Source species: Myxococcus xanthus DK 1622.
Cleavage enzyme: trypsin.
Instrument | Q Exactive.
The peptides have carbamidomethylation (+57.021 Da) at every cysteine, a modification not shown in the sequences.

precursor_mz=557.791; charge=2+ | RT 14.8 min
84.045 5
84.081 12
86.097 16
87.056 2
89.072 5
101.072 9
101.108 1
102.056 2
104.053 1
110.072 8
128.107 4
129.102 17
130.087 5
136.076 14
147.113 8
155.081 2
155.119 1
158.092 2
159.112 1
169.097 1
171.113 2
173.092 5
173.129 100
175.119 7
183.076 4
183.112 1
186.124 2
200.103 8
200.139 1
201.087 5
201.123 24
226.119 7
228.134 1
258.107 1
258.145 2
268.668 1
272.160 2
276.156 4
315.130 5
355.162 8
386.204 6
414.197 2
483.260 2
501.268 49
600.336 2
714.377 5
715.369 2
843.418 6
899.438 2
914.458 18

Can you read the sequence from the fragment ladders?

A precursor at m/z 557.791 with charge 2+ means a neutral mass of 1113.567 Da.

Series: y; read from: C-terminus; start: water plus a proton (19.018):
y1 147.113: +128.095 = K
y2 276.156: +129.043 = E
y4 501.268: +225.112 = a mass that would fit P + Q
y5 600.336: +99.068 = V
y6 714.377: +114.041 = N
y7 843.418: +129.041 = E
y8 914.458: +71.040 = A
Subtract the last y ion from the whole peptide (MH+): 200.12 = a mass that would fit L/I + S, or T + V

The b series goes from the N-terminus, and its starting value is a proton (1.007):
b2 201.123: +200.116 = a mass that would fit L/I + S, or T + V
b3 272.160: +71.037 = A

From these steps alone: [200.116 Da]AENV[225.112 Da]EK.

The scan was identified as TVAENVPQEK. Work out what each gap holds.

200.116 = TV (calculated 200.116)
225.112 = PQ (calculated 225.111)
Whole peptide: calculated 1113.567 Da, measured 1113.567.

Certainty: 99%
Annotation:
84.05 imm(E-H2O)
84.08 imm(K-NH3)
87.06 imm(N)
101.07 imm(Q)
101.11 imm(K)
102.06 imm(E)
129.10 y1-H2O
130.09 y1-NH3
147.11 y1
171.11 int. VA
173.09 int. AE-CO
173.13 a2
183.08 int. AE-H2O
183.11 b2-H2O
201.09 int. AE
201.12 b2
226.12 int. PQ
258.11 int. QE
258.15 y2-H2O
272.16 b3
276.16 y2
315.13 int. AEN
355.16 int. PQE
386.20 y3-H2O
414.20 int. VAEN
483.26 y4-H2O
501.27 y4
600.34 y5
714.38 y6
843.42 y7
914.46 y8